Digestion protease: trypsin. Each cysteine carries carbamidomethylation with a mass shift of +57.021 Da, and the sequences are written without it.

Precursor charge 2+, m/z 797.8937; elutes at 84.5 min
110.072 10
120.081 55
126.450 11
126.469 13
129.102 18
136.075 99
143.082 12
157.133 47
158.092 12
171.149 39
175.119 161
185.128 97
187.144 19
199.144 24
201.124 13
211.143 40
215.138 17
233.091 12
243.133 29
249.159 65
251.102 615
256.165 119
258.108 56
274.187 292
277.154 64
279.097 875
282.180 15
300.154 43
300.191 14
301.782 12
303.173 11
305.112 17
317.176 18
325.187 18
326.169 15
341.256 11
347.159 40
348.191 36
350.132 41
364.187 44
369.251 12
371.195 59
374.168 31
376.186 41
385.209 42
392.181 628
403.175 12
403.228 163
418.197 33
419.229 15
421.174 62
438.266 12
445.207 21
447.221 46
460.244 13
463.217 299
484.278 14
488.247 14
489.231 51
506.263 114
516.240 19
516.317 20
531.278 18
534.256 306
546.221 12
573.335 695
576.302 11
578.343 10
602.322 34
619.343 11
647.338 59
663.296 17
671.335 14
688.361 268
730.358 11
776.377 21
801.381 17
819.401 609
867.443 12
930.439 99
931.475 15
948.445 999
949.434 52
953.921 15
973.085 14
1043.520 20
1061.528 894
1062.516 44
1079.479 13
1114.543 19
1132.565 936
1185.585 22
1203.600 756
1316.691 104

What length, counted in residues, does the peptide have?
It contains 14 residues.

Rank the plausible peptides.
- DYLAALEMDGIEVR (prob. 99%)

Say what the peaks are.
y(1) = 175.12 | y(2) = 274.19 | y(3) = 403.23 | y(4) = 516.32 | y(5) = 573.34 | y(6) = 688.36 | y(7) = 819.40 | y(8) = 948.45 | y(9) = 1061.53 | y(10) = 1132.57 | y(11) = 1203.60 | y(12) = 1316.69 | b(2) = 279.10 | b(3) = 392.18 | b(4) = 463.22 | b(5) = 534.26 | b(6) = 647.34 | b(7) = 776.38 | b(10) = 1079.48 | y(1)-NH3 = 158.09 | y(6)-NH3 = 671.34 | y(8)-H2O = 930.44 | y(9)-H2O = 1043.52 | y(11)-H2O = 1185.59 | b(3)-H2O = 374.17 | b(4)-H2O = 445.21 | b(5)-H2O = 516.24 | a(2) = 251.10 | a(3) = 364.19 | a(5) = 506.26 | a(6) = 619.34 | int(AA) = 143.08 | int(LA-CO) = 157.13 | int(LA) = 185.13 | int(LE-CO) = 215.14 | int(LE) = 243.13 | int(YL-CO) = 249.16 | int(LAA) = 256.17 | int(YL) = 277.15 | int(GIE) = 300.15 | int(YLA) = 348.19 | int(LAAL) = 369.25 | int(AALE) = 385.21 | int(YLAA) = 419.23 | Y immonium = 136.08

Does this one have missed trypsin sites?
Missed cleavages: none.

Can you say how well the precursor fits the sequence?
+1.2 ppm, based on a calculated m/z of 797.8927.

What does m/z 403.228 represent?
What appears at m/z 403.228 is y(3), namely the last 3 residues (EVR), charge 1+.

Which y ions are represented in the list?
y1, y2, y3, y4, y5, y6, y7, y8, y9, y10, y11 and y12.